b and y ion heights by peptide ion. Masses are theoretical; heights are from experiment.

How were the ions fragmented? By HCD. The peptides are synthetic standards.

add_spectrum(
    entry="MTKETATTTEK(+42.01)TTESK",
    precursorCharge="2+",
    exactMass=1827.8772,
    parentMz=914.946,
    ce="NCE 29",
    peaks={233.095: (11, "b2"), 234.145: (33, "y2"), 361.190: (25, "b3"), 464.235: (21, "y4"), 490.233: (81, "b4"), 565.283: (37, "y5"), 591.281: (35, "b5"), 662.318: (33, "b6"), 735.388: (32, "y6"), 763.365: (11, "b7"), 798.902: (77, "y14++"), 849.426: (10, "y15++"), 864.431: (30, "y7"), 965.479: (43, "y8"), 1066.526: (51, "y9"), 1167.574: (77, "y10"), 1238.611: (67, "y11"), 1339.659: (100, "y12"), 1468.701: (34, "y13"), 1595.747: (11, "b14")}
)

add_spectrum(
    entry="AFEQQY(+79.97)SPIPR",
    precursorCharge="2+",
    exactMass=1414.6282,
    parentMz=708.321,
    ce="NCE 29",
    peaks={175.119: (5, "y1"), 219.113: (39, "b2"), 272.172: (100, "y2"), 348.155: (14, "b3"), 385.256: (3, "y3"), 470.718: (8, "y7++"), 476.214: (8, "b4"), 482.309: (34, "y4"), 534.747: (12, "y8++"), 569.341: (50, "y5"), 599.269: (4, "y9++"), 604.273: (7, "b5"), 672.803: (4, "y10++"), 812.370: (74, "y6"), 847.302: (7, "b6"), 934.334: (3, "b7"), 940.429: (44, "y7"), 1068.487: (4, "y8"), 1144.471: (6, "b9"), 1197.530: (13, "y9")}
)

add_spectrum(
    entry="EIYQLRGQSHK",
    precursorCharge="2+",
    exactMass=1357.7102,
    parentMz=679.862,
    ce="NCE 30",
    peaks={147.113: (40, "y1"), 243.134: (47, "b2"), 284.172: (40, "y2"), 371.204: (33, "y3"), 538.280: (13, "b9++"), 556.284: (27, "y5"), 558.799: (100, "y9++"), 606.810: (93, "b10++"), 615.341: (53, "y10++"), 712.385: (27, "y6"), 803.441: (20, "b6"), 825.469: (27, "y7"), 953.528: (33, "y8"), 988.521: (60, "b8"), 1075.553: (100, "b9"), 1116.591: (60, "y9"), 1212.612: (67, "b10")}
)

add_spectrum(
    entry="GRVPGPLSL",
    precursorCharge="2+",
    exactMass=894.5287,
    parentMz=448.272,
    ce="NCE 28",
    peaks={132.102: (43, "y1"), 214.130: (5, "b2"), 219.134: (80, "y2"), 282.666: (35, "b6++"), 313.198: (13, "b3"), 339.208: (18, "b7++"), 382.724: (29, "b8++"), 410.251: (2, "b4"), 429.271: (3, "y4"), 467.272: (47, "b5"), 486.292: (1, "y5"), 564.325: (2, "b6"), 583.345: (9, "y6"), 677.409: (100, "b7"), 764.441: (34, "b8")}
)

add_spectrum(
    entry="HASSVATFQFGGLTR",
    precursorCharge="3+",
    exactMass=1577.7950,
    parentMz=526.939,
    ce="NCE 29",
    peaks={175.119: (6, "y1"), 209.103: (9, "b2"), 276.167: (6, "y2"), 277.140: (4, "b6++"), 296.135: (2, "b3"), 325.685: (7, "y6++"), 327.664: (11, "b7++"), 383.167: (4, "b4"), 389.251: (4, "y3"), 389.714: (3, "y7++"), 401.198: (6, "b8++"), 446.272: (17, "y4"), 463.248: (2, "y8++"), 465.227: (3, "b9++"), 482.236: (17, "b5"), 503.294: (93, "y5"), 538.762: (4, "b10++"), 553.273: (35, "b6"), 650.362: (100, "y6"), 654.321: (44, "b7"), 778.421: (38, "y7"), 801.389: (10, "b8"), 925.489: (8, "y8"), 929.448: (13, "b9"), 1026.537: (2, "y9")}
)

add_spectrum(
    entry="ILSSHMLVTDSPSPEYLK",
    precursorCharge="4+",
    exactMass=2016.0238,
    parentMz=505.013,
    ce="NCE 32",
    peaks={147.113: (28, "y1"), 227.175: (23, "b2"), 260.197: (12, "y2"), 269.653: (2, "b5++"), 325.181: (48, "y5++"), 335.173: (3, "b6++"), 368.697: (3, "y6++"), 391.715: (1, "b7++"), 417.224: (15, "y7++"), 423.260: (23, "y3"), 441.249: (5, "b8++"), 460.740: (1, "y8++"), 538.298: (2, "b5"), 549.287: (2, "b10++"), 552.303: (12, "y4"), 592.803: (2, "b11++"), 618.311: (1, "y11++"), 641.329: (3, "b12++"), 649.356: (100, "y5"), 669.339: (24, "b6"), 736.388: (46, "y6"), 782.423: (7, "b7"), 833.440: (12, "y7"), 881.491: (7, "b8"), 920.472: (2, "y8"), 982.539: (1, "b9"), 1097.566: (2, "b10"), 1136.547: (2, "y10")}
)

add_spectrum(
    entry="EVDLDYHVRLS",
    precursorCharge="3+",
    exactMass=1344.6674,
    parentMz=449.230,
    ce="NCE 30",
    peaks={106.050: (20, "y1"), 110.071: (18, "immonium H"), 219.134: (10, "y2"), 229.118: (26, "b2"), 306.185: (51, "y5++"), 344.145: (27, "b3"), 375.235: (28, "y3"), 387.716: (57, "y6++"), 445.230: (79, "y7++"), 474.303: (51, "y4"), 501.772: (52, "y8++"), 559.285: (100, "y9++"), 608.820: (6, "y10++"), 611.362: (48, "y5"), 774.426: (24, "y6"), 889.453: (32, "y7")}
)

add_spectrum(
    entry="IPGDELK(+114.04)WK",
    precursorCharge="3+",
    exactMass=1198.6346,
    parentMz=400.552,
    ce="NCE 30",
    peaks={147.113: (42, "y1"), 211.144: (7, "b2"), 288.169: (17, "y3++"), 333.192: (100, "y2"), 383.193: (11, "b4"), 512.235: (60, "b5"), 543.783: (77, "y8++"), 575.330: (69, "y3"), 625.319: (5, "b6"), 688.414: (22, "y4"), 817.457: (14, "y5"), 932.484: (42, "y6"), 989.505: (57, "y7")}
)

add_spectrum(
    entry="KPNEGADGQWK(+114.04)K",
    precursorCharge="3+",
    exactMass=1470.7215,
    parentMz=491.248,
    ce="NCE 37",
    peaks={147.113: (18, "y1"), 226.155: (43, "b2"), 235.124: (5, "b4++"), 263.635: (9, "b5++"), 299.153: (12, "b6++"), 340.198: (15, "b3"), 352.198: (6, "y4++"), 356.667: (9, "b7++"), 385.177: (5, "b8++"), 389.251: (32, "y2"), 473.741: (2, "y7++"), 526.262: (89, "b5"), 542.246: (2, "b10++"), 566.773: (5, "y9++"), 575.330: (37, "y3"), 597.299: (100, "b6"), 703.389: (25, "y4"), 712.326: (68, "b7"), 760.410: (5, "y5"), 769.348: (40, "b8"), 897.406: (29, "b9"), 946.474: (5, "y7"), 1083.485: (14, "b10"), 1132.538: (9, "y9")}
)